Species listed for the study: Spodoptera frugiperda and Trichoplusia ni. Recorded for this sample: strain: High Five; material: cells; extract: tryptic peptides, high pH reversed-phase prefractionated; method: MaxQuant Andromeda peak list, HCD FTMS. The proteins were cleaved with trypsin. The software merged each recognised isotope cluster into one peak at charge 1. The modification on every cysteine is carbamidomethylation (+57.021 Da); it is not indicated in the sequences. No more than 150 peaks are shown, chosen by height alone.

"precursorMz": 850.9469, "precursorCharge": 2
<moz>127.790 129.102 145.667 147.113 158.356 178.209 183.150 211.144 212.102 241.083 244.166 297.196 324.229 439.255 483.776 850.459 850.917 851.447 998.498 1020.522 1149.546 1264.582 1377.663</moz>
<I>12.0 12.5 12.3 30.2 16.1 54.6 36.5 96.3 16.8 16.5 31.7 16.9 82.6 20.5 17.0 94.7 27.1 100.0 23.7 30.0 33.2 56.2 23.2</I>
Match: LPLIDESATFGNQAPK (very likely, 90%)
PTMs: none
Molecular formula: C76H121N19O25
Calculated mass: 1699.8781 Da
Explained intensity: 49%
Protein match: BAG family molecular chaperone regulator 2 (LOC113503329, A0A7E5WKY3)
Precursor neutral mass: 1699.879 Da
Order not shown by the fragments: L1-P2, E6-A14
Marked peaks:
147.113	y1
244.166	y2
1149.546	y11
1264.582	y12
1377.663	y13
211.144	b2
324.229	b3
129.102	y1-18
183.150	a2
439.255	int. PLID